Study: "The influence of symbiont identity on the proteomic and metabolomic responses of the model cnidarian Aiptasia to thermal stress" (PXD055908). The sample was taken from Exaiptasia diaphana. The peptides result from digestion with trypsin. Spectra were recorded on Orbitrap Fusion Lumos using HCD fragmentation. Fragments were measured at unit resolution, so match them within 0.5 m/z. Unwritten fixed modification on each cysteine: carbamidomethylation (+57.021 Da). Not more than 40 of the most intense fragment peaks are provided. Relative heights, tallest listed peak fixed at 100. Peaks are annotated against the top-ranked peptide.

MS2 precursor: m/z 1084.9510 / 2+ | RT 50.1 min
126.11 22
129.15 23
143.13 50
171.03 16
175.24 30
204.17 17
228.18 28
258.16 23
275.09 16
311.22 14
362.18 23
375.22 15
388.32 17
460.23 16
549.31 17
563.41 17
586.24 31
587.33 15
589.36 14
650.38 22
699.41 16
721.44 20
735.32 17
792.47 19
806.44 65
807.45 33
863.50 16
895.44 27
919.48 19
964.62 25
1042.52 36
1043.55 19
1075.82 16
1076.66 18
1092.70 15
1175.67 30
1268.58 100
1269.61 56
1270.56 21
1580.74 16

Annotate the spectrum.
{"y1+ +R": 175.24, "y4+ +CVD": 549.31, "y5+ +W": 735.32, "y6+ +C": 895.44, "y7+ +F": 1042.52, "y8++ +E": 586.24, "y9+ +P": 1268.58, "y12+ +PTN": 1580.74, "b2+ +VQ": 228.18, "b3+ +C": 388.32, "b5+ +NS": 589.36, "parent-H2O++": 1075.82, "y7+ isotope": 1043.55, "y9+ isotope": 1269.61}

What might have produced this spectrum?
VQCNSPTNPEFCWCVDR
Conf.: 99%
Lower-ranked matches: -

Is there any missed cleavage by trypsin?
None.

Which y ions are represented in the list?
y1, y4, y5, y6, y7, y8, y9 and y12.